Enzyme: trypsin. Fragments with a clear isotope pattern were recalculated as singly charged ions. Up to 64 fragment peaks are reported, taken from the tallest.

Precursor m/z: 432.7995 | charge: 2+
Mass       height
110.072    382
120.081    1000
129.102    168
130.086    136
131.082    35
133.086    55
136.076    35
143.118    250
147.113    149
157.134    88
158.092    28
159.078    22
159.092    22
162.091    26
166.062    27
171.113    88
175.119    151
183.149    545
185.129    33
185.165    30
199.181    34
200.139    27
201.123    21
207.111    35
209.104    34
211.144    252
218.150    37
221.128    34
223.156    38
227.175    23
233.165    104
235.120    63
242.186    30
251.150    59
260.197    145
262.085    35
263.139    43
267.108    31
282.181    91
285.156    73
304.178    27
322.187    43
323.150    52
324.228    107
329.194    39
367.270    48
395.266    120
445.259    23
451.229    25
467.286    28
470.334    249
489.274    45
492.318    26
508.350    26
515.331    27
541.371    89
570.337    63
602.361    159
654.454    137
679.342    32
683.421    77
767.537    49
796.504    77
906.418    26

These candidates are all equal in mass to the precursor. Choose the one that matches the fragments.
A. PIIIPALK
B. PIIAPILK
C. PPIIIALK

The answer is B. Match counts for b and y ions: 7 for A, 10 for B and 3 for C.

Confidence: firm
Fragment assignments: {"183.149": "a(2)", "211.144": "b(2)", "470.334": "y(4)", "129.102": "y(1)-H2O", "147.113": "y(1)", "260.197": "y(2)", "654.454": "y(6)", "130.086": "y(1)-NH3", "395.266": "b(4)", "324.228": "b(3)", "282.181": "internal-IAP", "541.371": "y(5)", "767.537": "y(7)", "367.270": "a(4)", "242.186": "y(2)-H2O", "492.318": "b(5)"}